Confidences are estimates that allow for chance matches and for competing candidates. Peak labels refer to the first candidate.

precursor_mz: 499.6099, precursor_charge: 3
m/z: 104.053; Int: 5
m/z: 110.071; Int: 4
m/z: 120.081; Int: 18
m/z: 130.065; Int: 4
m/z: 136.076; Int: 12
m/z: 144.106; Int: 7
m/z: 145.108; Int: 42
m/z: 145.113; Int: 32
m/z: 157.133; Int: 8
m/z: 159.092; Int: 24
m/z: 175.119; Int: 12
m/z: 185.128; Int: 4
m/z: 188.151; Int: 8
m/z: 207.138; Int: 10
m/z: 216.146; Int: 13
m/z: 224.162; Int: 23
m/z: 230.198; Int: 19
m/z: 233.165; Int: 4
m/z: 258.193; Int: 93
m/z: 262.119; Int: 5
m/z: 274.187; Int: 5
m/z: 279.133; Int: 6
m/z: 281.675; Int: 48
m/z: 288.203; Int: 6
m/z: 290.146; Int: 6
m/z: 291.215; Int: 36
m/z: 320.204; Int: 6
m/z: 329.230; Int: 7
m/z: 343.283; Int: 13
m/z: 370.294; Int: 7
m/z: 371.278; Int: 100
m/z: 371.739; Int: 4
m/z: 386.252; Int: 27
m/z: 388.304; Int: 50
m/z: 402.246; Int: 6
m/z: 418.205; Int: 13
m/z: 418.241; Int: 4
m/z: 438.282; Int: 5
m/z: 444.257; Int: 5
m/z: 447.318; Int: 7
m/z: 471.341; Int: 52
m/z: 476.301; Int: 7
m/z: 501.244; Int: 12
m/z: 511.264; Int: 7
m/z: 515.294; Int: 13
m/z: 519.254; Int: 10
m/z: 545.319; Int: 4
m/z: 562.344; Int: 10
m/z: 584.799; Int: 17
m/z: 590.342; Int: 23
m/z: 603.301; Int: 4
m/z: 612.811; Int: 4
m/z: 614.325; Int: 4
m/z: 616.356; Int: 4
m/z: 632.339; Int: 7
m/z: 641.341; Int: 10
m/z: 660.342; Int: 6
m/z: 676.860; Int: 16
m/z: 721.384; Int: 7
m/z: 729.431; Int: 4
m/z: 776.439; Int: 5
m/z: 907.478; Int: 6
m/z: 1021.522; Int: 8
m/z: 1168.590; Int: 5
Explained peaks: y(1) +K[iTRAQ4plex] (291.215) | y(2) +R (447.318) | y(2)++ (224.162) | y(3) +D (562.344) | y(3)++ (281.675) | y(5) +VD (776.439) | y(6) +M (907.478) | y(7) +N (1021.522) | y(7)++ (511.264) | y(8) +F (1168.590) | y(8)++ (584.799) | y(9)++ +L (641.341) | b(1) +[iTRAQ4plex]-A (216.146) | b(2) +L (329.230) | b(3) +F (476.301) | b(4) +N (590.342) | b(5) +M (721.384) | y(1)-NH3 (274.187) | y(3)-NH3 (545.319) | y(4)-NH3 (660.342) | y(9)-H2O++ (632.339) | a(1) (188.151) | Imm-M (104.053) | Imm-F (120.081) | tag ion (145.108)
Matches: {"[iTRAQ4plex]-ALFNMVDDRK[iTRAQ4plex]": 0.99}
Mods: an iTRAQ 4-plex tag on the N-terminus and an iTRAQ 4-plex tag on K10
Calculated mass: 1495.8061 Da
Precursor error: +1.2 ppm
Intensity explained: 35%
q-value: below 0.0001
Taxon: Mus musculus
Residues whose order the peaks leave open: V6-D7

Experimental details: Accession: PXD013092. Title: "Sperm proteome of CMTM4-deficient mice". The sample originates from Mus musculus. Recorded for this sample: material: sperm; itraq mix: Cmtm4 knockout and wild type. Digestion protease: trypsin. Instrument | Q Exactive.